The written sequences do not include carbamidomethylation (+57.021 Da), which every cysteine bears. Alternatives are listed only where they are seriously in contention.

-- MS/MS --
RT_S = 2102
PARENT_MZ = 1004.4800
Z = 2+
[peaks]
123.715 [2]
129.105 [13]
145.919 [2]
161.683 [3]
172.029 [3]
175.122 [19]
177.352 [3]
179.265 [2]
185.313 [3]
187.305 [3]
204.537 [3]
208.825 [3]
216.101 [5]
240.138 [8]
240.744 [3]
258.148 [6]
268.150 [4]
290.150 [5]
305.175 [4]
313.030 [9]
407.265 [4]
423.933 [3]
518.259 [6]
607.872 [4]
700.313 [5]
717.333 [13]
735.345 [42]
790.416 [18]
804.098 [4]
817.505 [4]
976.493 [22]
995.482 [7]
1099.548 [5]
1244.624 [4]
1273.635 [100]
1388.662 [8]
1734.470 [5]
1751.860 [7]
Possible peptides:
1. EKTNFDPAEWGSKVEDR: very strong, 99%
Calculated mass: 2006.9334 Da
Error: +6.0 ppm
Bonds covered: 8 of 16
Protein's organism: Homo sapiens
Measured neutral mass: 2006.945 Da
Residues whose order the peaks leave open: E1-K2, T3-F5, P7-E9, G11-K13, V14-E15
Peak identities: 175.122 y1 | 216.101 int(TN) | 240.138 b2-H2O | 258.148 b2 | 290.150 y2 | 518.259 y4 | 717.333 b6-H2O | 735.345 b6 | 790.416 y7 | 976.493 y8 | 995.482 precursor-H2O++ | 1273.635 y11 | 1388.662 y12

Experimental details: Taxon: Homo sapiens. The protease used was trypsin. Fragmentation method: HCD.